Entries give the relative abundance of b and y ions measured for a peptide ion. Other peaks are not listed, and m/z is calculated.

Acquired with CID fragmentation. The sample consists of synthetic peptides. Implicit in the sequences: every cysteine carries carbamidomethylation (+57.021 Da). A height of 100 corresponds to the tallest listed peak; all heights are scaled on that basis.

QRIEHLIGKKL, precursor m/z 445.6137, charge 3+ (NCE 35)
130.602|1 <y2^2+>
132.102|6 <y1>
194.650|1 <y3^2+>
223.160|1 <y4^2+>
260.197|26 <y2>
332.680|72 <b5^2+>
336.244|18 <y6^2+>
388.292|18 <y3>
389.222|100 <b6^2+>
398.251|8 <b3>
404.774|11 <y7^2+>
445.764|3 <b7^2+>
474.275|6 <b8^2+>
527.294|12 <b4>
538.322|25 <b9^2+>
558.397|59 <y5>
602.370|38 <b10^2+>
603.888|25 <y10^2+>
664.353|27 <b5>
671.481|17 <y6>
777.437|8 <b6>
808.540|1 <y7>
947.542|1 <b8>

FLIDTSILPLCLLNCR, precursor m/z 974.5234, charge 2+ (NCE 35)
335.150|1 <y2>
374.244|1 <b3>
449.193|4 <y3>
489.271|3 <b4>
523.268|1 <y8^2+>
562.277|4 <y4>
590.318|2 <b5>
636.352|1 <y10^2+>
675.361|3 <y5>
677.350|5 <b6>
730.392|1 <y12^2+>
787.905|1 <y13^2+>
790.435|12 <b7>
835.391|6 <y6>
844.447|2 <y14^2+>
903.519|23 <b8>
948.475|2 <y7>
1000.571|1 <b9>
1045.528|100 <y8>
1113.655|2 <b10>
1158.612|48 <y9>
1271.696|8 <y10>
1273.686|1 <b11>
1358.728|5 <y11>
1386.770|2 <b12>
1459.776|3 <y12>
1499.854|4 <b13>
1574.803|2 <y13>
1613.897|1 <b14>
1687.887|1 <y14>
1773.928|1 <b15>
1800.971|1 <y15>

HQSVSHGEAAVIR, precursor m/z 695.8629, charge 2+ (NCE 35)
266.125|20 <b2>
288.203|4 <y2>
353.157|3 <b3>
358.208|1 <y7^2+>
367.172|1 <b7^2+>
387.271|5 <y3>
426.738|2 <y8^2+>
452.225|6 <b4>
458.309|4 <y4>
467.212|1 <b9^2+>
470.254|4 <y9^2+>
502.731|3 <b10^2+>
519.788|1 <y10^2+>
529.346|14 <y5>
539.257|6 <b5>
552.265|3 <b11^2+>
563.304|8 <y11^2+>
608.807|1 <b12^2+>
627.333|41 <y12^2+>
658.388|8 <y6>
676.316|17 <b6>
715.410|32 <y7>
733.338|2 <b7>
852.469|24 <y8>
862.380|10 <b8>
933.417|4 <b9>
939.501|49 <y9>
1004.454|3 <b10>
1038.569|17 <y10>
1103.523|4 <b11>
1125.601|100 <y11>
1216.607|12 <b12>
1253.660|5 <y12>

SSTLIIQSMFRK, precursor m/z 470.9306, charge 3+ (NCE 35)
147.113|2 <y1>
152.111|1 <y2^2+>
175.071|7 <b2>
276.119|1 <b3>
291.165|1 <y4^2+>
303.214|1 <y2>
334.681|1 <y5^2+>
389.203|2 <b4>
398.710|2 <y6^2+>
450.282|2 <y3>
455.252|11 <y7^2+>
502.287|2 <b5>
511.794|29 <y8^2+>
568.336|28 <y9^2+>
581.323|1 <y4>
615.371|1 <b6>
618.860|100 <y10^2+>
632.840|1 <b11^2+>
662.376|5 <y11^2+>
668.355|2 <y5>
743.430|1 <b7>
796.413|1 <y6>
830.462|1 <b8>
909.497|1 <y7>

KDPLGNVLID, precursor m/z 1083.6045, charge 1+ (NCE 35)
341.182|1 <b3>
360.213|1 <y3>
454.266|3 <b4>
459.281|1 <y4>
511.287|3 <b5>
573.324|1 <y5>
625.330|3 <b6>
630.346|1 <y6>
724.399|23 <b7>
743.430|1 <y7>
837.483|33 <b8>
840.483|43 <y8>
950.567|100 <b9>
955.509|5 <y9>

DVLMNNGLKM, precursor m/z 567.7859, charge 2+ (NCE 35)
215.103|26 <b2>
278.153|36 <y2>
328.187|29 <b3>
338.676|1 <y6^2+>
391.237|8 <y3>
404.196|1 <y7^2+>
448.259|6 <y4>
459.227|13 <b4>
460.738|100 <y8^2+>
493.260|9 <b9^2+>
510.272|6 <y9^2+>
562.302|1 <y5>
573.270|2 <b5>
676.345|44 <y6>
687.313|5 <b6>
744.334|5 <b7>
807.385|64 <y7>
857.419|44 <b8>
920.469|73 <y8>
985.514|39 <b9>
1019.538|1 <y9>

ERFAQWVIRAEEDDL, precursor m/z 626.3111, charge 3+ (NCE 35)
217.113|1 <b3^2+>
247.129|2 <y2>
286.151|1 <b2>
362.156|3 <y3>
424.193|1 <y7^2+>
433.219|1 <b3>
459.235|9 <b7^2+>
480.735|1 <y8^2+>
491.198|7 <y4>
504.257|1 <b4>
515.777|3 <b8^2+>
530.269|1 <y9^2+>
593.828|19 <b9^2+>
620.241|1 <y5>
629.346|1 <b10^2+>
632.315|1 <b5>
687.338|1 <y11^2+>
691.278|4 <y6>
693.867|16 <b11^2+>
758.389|12 <b12^2+>
796.391|1 <y13^2+>
815.902|20 <b13^2+>
818.394|3 <b6>
847.379|2 <y7>
873.416|100 <b14^2+>
874.442|17 <y14^2+>
917.463|2 <b7>
960.463|4 <y8>
1030.547|1 <b8>
1059.532|1 <y9>
1245.611|1 <y10>
1386.728|1 <b11>

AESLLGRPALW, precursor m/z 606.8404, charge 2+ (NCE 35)
201.087|5 <b2>
205.097|16 <y1>
288.119|5 <b3>
318.181|9 <y2>
350.200|1 <y6^2+>
364.208|1 <b7^2+>
389.218|1 <y3>
401.203|7 <b4>
406.742|1 <y7^2+>
412.735|1 <b8^2+>
448.253|2 <b9^2+>
463.285|1 <y8^2+>
486.271|82 <y4>
504.795|23 <b10^2+>
506.801|16 <y9^2+>
514.287|32 <b5>
571.309|6 <b6>
571.322|6 <y10^2+>
642.372|10 <y5>
699.394|100 <y6>
727.410|76 <b7>
812.478|32 <y7>
824.462|1 <b8>
895.500|11 <b9>
925.562|4 <y8>
1008.584|52 <b10>
1012.594|10 <y9>
1141.636|1 <y10>